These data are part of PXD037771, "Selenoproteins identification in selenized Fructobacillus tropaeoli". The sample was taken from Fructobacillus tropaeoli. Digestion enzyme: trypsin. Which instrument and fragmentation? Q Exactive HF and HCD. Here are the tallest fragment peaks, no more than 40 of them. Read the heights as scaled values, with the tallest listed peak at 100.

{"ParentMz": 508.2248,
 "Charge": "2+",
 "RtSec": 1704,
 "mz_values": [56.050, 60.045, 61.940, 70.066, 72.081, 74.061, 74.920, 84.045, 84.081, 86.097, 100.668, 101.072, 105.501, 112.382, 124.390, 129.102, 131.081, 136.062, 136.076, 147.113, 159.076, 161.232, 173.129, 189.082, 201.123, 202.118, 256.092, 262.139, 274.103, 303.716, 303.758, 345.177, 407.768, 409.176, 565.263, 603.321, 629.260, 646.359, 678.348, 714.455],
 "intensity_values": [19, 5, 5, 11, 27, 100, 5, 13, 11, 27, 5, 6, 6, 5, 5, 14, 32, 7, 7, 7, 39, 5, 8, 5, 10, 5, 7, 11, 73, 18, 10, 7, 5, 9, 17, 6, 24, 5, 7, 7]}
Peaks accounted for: 147.113 is y1, 262.139 is y2, 409.176 is y3, 629.260 is y5, 159.076 is b2, 274.103 is b3, 129.102 is y1-H2O, 345.177 is y3-CH4SO, 565.263 is y5-CH4SO, 678.348 is y6-CH4SO, 256.092 is b3-H2O, 74.061 is a1, 131.081 is a2, 84.081 is imm(K-NH3), 86.097 is imm(L/I), 136.076 is imm(Y)
Rank 1: TGDLGYM(+15.99)DK
Chance of being right: 99%
Formula: C42H66N10O17S | Calculated mass: 1014.4328 Da | Mass error: +2.2 ppm | Backbone bonds with an ion: 6 of 8 | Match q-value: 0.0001 | Organism: Fructobacillus tropaeoli